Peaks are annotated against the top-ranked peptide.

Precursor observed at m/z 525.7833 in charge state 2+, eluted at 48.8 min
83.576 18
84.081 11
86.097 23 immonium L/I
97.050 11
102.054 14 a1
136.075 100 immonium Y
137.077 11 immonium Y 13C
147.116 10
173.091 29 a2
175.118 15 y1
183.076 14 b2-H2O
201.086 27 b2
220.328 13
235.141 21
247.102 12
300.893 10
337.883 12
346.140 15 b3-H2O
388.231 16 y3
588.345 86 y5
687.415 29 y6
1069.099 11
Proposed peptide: EAYVSLVNR
Conf.: 0.99
Monoisotopic mass: 1049.5506 Da | Intensity explained: 75% | Backbone bonds with an ion: 5 of 8 | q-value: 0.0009 | Order not shown by the fragments: E1-A2, S5-L6, V7-N8

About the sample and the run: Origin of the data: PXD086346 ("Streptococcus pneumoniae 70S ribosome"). The sample was taken from Streptococcus pneumoniae TIGR4. The sample: strain: TIGR4; material: purified 70S ribosome; genotype: wild type; extract: in-gel trypsin digest, three gel slices. Cleavage enzyme: trypsin. MS instrument: Q Exactive HF.